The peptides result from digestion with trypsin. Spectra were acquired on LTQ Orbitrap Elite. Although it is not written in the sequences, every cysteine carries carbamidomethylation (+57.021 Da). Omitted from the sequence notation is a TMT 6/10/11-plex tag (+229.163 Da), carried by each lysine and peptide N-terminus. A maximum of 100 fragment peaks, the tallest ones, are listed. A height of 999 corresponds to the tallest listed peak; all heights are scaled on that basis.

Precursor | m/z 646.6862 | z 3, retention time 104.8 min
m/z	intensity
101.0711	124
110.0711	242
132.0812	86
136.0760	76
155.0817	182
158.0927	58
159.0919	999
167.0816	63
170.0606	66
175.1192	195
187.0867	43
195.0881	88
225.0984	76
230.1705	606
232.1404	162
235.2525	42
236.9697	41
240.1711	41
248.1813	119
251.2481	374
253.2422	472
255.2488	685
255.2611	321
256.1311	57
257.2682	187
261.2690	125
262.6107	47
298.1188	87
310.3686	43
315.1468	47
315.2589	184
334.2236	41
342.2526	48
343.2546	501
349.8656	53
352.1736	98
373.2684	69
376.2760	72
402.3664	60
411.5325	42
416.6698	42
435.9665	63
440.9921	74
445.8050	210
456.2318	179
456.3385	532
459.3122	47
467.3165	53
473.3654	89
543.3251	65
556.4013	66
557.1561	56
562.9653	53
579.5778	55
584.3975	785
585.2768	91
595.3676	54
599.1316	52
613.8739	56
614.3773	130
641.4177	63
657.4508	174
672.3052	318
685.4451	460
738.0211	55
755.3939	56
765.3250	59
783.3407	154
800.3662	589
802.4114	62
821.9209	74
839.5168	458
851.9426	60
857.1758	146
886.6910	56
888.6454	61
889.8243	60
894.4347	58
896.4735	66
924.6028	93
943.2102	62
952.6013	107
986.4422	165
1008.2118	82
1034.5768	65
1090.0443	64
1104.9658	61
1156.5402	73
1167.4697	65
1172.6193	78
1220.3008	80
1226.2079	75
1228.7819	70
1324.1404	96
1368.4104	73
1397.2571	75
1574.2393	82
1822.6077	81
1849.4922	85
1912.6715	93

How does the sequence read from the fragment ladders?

Converting the precursor at m/z 646.6862 (3+) to neutral mass gives 1937.037 Da.

Series: y; read from: C-terminus; start: water plus a proton (19.018):
y1 175.1192: +156.1014 = R
y2 232.1404: +57.0212 = G
y4 456.2318: +224.0914 = a gap (could be H + S, in either order)
y5 585.2768: +129.0450 = E
y6 672.3052: +87.0284 = S
y7 800.3662: +128.0610 = Q
y8 986.4422: +186.0760 = W
y10 1156.5402: +170.0980 = a gap (could be A + V, or G + L/I, in either order)
Subtract the last y ion from the whole peptide (MH+): 781.50 = a stretch that the mass alone does not identify

Take a proton (1.007) as the start and read the b series from the N-terminus:
b1 343.2546: +342.2473 = L/I with the terminal +229.16
b2 456.3385: +113.0839 = L/I
b3 584.3975: +128.0590 = Q
b4 685.4451: +101.0476 = T
b6 839.5168: +154.0717 = a gap (could be G + P, in either order)
b7 952.6013: +113.0845 = L/I

Given the precursor mass, the b ion at 685.4451 and the y ion at 1156.5402 break bonds that are 97.07 apart: P
Given the precursor mass, the b ion at 839.5168 and the y ion at 1156.5402 break bonds that are 57.01 apart: G

Sequence with mass gaps: LLQTPGLWQSE(224.0914 Da)GR. L stands for leucine or isoleucine, which have the same mass.

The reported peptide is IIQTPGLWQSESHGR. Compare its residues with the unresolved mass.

- SH: calculated 224.091, observed 224.0914
The whole peptide comes to 1937.032 Da, against 1937.037 measured.

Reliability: firm, 99%
Annotation: 175.12 (y1) | 232.14 (y2) | 456.23 (y4) | 585.28 (y5) | 672.31 (y6) | 800.37 (y7) | 986.44 (y8) | 1156.54 (y10) | 343.25 (b1) | 456.34 (b2) | 584.40 (b3) | 685.45 (b4) | 839.52 (b6) | 952.60 (b7) | 158.09 (y1-NH3) | 352.17 (y3-NH3) | 783.34 (y7-NH3) | 315.26 (a1) | 556.40 (a3) | 657.45 (a4) | 924.60 (a7) | 155.08 (int PG) | 195.09 (int HG) | 225.10 (int SH) | 256.13 (int TPG) | 315.15 (int WQ) | 101.07 (immonium Q) | 110.07 (immonium H) | 159.09 (immonium W) | 230.17 (whole tag)